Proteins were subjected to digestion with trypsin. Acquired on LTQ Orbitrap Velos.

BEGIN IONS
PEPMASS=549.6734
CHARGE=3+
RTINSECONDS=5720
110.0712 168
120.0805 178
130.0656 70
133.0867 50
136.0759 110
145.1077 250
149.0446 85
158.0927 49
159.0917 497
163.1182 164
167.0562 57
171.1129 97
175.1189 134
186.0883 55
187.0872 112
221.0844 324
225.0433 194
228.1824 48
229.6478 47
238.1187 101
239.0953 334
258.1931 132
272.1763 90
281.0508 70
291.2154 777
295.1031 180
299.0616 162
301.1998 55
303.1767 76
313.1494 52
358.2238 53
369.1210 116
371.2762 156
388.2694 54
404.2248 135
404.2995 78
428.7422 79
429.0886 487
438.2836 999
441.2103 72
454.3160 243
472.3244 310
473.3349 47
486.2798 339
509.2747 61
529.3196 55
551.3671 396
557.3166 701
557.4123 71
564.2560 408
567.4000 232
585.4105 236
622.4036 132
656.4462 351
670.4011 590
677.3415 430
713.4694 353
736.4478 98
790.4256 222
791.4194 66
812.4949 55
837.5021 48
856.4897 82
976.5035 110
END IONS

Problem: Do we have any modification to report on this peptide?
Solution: Yes, this peptide carries an iTRAQ 4-plex tag on the N-terminus and an iTRAQ 4-plex tag on K13.

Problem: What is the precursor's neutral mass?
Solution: Take the m/z, subtract 1.00728, multiply what remains by 3, and you get 1645.998 Da.

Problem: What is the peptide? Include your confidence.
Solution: (+144.10)-IITLAGPTNAIFK(+144.10), almost certain

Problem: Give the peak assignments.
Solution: 120.0805: immonium F; 145.1077: cleaved tag; 258.1931: b1; 291.2154: y1; 313.1494: int. PTN; 371.2762: b2; 438.2836: y2; 454.3160: b3-H2O; 472.3244: b3; 551.3671: y3; 557.4123: a4; 567.4000: b4-H2O; 585.4105: b4; 622.4036: y4; 656.4462: b5; 713.4694: b6; 736.4478: y5; 837.5021: y6

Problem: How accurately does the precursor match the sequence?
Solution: From the calculated m/z, 549.6743, an error of -1.6 ppm follows.

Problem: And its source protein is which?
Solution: Poly(rC)-binding protein 2 (PCBP2, Q15366), residues 58 to 70.